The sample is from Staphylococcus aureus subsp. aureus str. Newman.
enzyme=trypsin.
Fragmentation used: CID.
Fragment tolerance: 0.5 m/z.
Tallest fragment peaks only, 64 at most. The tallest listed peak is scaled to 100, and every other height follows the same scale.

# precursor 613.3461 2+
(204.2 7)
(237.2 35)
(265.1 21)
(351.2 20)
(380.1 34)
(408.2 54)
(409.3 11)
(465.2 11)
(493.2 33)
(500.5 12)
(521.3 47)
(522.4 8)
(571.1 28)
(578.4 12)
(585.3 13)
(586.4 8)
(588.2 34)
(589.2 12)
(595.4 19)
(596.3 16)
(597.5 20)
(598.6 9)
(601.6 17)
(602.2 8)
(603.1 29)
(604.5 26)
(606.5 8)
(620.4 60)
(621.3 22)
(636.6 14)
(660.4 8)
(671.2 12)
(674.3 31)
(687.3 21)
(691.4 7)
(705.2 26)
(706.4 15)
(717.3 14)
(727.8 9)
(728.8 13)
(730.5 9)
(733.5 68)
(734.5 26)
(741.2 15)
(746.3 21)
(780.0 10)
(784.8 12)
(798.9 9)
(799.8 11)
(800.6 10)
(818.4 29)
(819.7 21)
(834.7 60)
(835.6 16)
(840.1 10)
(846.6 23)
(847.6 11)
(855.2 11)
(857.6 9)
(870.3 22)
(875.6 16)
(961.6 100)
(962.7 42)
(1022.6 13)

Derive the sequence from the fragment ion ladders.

The uncharged mass of the precursor at m/z 613.3461 (2+) is 1224.678 Da.

y ions, from the C-terminus, starting at water plus a proton (19.018):
y2 204.2: +185.2 = a gap (could be A + N, or G + K/Q, in either order)
y3 351.2: +147.0 = F
y4 408.2: +57.0 = G
y5 521.3: +113.1 = L/I
y6 620.4: +99.1 = V
y7 733.5: +113.1 = L/I
y8 846.6: +113.1 = L/I
y9 961.6: +115.0 = D
Going from the last y ion to the whole peptide (MH+): 264.1 = a gap (could be T + Y, in either order)

b-ion ladder, read starting at the N-terminus, from a single proton (1.007):
b2 265.1: +264.1 = a gap (could be T + Y, in either order)
b3 380.1: +115.0 = D
b4 493.2: +113.1 = L/I
b5 606.5: +113.3 = L/I
b7 818.4: +211.9 = a gap (could be D + P, or L/I + V, in either order)
b8 875.6: +57.2 = G
b9 1022.6: +147.0 = F
End of the b ladder to MH+ - H2O: 185.1 = a gap (could be A + N, or G + K/Q, in either order)

Reading, N- to C-terminus: [gap 264.1]DLLVLGF[gap 185.2] (unresolved stretches are given as masses). I and L are not distinguished.

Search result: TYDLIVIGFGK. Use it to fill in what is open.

The gap of 264.1 is TY, calculated 264.111.
The gap of 185.2 is GK, calculated 185.116.
Peptide mass: 1224.675 Da (calculated).

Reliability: 0.99
Peak identities: y2 204.2; y3 351.2; y4 408.2; y5 521.3; y6 620.4; y7 733.5; y8 846.6; y9 961.6; b2 265.1; b3 380.1; b4 493.2; b5 606.5; b7 818.4; b8 875.6; b9 1022.6; a2 237.2; a4 465.2; precursor-H2O^2 604.5; y4 isotope 409.3; y5 isotope 522.4; y6 isotope 621.3; y7 isotope 734.5; y8 isotope 847.6; y9 isotope 962.7